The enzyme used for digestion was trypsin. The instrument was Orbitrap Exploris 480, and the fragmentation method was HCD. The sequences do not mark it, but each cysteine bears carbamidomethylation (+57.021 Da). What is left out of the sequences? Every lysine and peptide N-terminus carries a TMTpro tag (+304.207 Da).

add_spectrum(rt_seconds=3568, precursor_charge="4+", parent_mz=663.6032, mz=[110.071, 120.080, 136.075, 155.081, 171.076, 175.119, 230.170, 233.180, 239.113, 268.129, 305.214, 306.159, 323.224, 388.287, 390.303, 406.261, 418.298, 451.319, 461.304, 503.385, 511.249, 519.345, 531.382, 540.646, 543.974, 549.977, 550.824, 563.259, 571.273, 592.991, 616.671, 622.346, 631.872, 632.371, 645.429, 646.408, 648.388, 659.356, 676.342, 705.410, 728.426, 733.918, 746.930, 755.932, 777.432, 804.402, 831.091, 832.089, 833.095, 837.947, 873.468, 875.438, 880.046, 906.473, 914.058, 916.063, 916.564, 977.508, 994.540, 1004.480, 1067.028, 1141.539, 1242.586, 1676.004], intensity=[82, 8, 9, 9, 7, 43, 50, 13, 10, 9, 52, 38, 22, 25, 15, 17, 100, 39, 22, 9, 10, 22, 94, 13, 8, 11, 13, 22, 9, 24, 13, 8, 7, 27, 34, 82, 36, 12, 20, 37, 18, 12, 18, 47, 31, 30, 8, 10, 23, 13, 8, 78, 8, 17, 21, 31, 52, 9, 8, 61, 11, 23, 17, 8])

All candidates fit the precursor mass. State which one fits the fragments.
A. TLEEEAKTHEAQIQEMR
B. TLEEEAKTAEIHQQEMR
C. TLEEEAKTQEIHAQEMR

TLEEEAKTHEAQIQEMR (A). Matched b and y ions stand at 25 for A, 17 for B and 17 for C.

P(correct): 99%
Peak annotations:
  110.071 H immonium
  875.438 y7
  1004.480 y8
  305.214 intact tag
  755.932 b8++
  175.119 y1
  306.159 y2
  705.410 b7++
  648.388 b3
  777.432 b4
  804.402 y6
  592.991 b10+++
  1141.539 y9
  519.345 b2
  563.259 y4
  676.342 y5
  746.930 b8-H2O++
  906.473 b5
  1242.586 y10
  406.261 b1
  837.947 y11++
  616.671 b11+++
  659.356 b12+++
  1067.028 y15++
  549.977 b9+++
  239.113 internal TH
  977.508 b6
  571.273 y9++
  873.468 y12++